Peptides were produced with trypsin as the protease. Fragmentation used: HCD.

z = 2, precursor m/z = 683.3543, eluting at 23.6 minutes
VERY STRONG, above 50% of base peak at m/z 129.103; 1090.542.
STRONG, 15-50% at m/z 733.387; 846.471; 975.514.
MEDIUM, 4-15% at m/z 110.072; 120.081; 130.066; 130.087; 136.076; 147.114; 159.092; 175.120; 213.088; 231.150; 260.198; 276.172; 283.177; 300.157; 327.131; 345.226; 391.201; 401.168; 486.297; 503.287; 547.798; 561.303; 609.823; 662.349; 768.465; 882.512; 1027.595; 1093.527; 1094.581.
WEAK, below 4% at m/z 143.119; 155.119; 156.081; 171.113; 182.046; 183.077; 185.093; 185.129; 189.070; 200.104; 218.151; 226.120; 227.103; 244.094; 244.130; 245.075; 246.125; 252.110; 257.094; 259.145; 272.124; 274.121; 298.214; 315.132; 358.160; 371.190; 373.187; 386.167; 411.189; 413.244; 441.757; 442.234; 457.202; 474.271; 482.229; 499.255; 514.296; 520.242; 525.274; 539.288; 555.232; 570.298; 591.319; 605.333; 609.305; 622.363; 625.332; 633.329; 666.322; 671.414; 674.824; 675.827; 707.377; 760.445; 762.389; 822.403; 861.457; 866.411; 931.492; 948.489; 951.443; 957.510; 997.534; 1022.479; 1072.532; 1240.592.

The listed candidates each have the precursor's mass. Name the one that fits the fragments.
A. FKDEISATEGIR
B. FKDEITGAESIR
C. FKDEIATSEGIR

The answer is C. Matched b and y ion counts: 12 for A, 10 for B and 14 for C.

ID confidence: 99%
Ion assignments:
imm(F): 120.081
y1+: 175.120
b2-NH3+: 259.145
b2+: 276.172
EGI internal: 300.157
y3+: 345.226
DEI internal: 358.160
b3-H2O+: 373.187
b3+: 391.201
y4+: 474.271
b4+: 520.242
y5+: 561.303
a5+: 605.333
y11++: 609.823
b5+: 633.329
y6+: 662.349
y7+: 733.387
y8+: 846.471
y9-H2O+: 957.510
y9+: 975.514
y10-H2O+: 1072.532
y10+: 1090.542